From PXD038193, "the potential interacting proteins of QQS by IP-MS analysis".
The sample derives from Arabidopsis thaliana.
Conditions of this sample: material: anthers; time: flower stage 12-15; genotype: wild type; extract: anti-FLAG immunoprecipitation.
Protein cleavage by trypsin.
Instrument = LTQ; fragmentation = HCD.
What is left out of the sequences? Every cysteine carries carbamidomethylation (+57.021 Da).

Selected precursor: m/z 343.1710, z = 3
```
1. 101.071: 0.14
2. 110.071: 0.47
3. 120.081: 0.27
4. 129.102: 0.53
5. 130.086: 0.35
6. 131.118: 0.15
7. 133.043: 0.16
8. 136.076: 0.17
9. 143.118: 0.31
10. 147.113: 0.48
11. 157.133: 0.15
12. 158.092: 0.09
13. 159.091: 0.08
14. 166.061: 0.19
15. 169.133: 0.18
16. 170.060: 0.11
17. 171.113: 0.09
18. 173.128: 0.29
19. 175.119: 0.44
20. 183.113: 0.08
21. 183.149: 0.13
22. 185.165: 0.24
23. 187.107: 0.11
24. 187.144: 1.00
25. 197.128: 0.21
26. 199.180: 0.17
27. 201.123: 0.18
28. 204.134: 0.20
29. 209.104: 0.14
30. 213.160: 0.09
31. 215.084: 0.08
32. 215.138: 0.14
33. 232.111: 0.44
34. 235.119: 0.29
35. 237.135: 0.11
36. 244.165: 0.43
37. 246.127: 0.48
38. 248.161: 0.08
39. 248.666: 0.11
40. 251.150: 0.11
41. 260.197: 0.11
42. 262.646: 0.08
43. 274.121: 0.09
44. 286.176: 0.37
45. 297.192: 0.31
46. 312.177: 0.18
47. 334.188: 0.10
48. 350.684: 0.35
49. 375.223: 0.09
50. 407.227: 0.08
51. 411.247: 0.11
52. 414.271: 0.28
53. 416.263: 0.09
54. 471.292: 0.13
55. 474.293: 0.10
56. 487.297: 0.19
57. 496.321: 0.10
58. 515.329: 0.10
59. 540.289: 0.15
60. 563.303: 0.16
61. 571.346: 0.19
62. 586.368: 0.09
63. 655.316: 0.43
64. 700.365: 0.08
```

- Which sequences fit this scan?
  LCVDEVHR, secure, 99%

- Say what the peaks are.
  H immonium 110.071, C(cam) immonium 133.043, y1-NH3 158.092, y1 175.119, a2 246.127, b2 274.121, y2 312.177, y3 411.247, y4 540.289, y5 655.316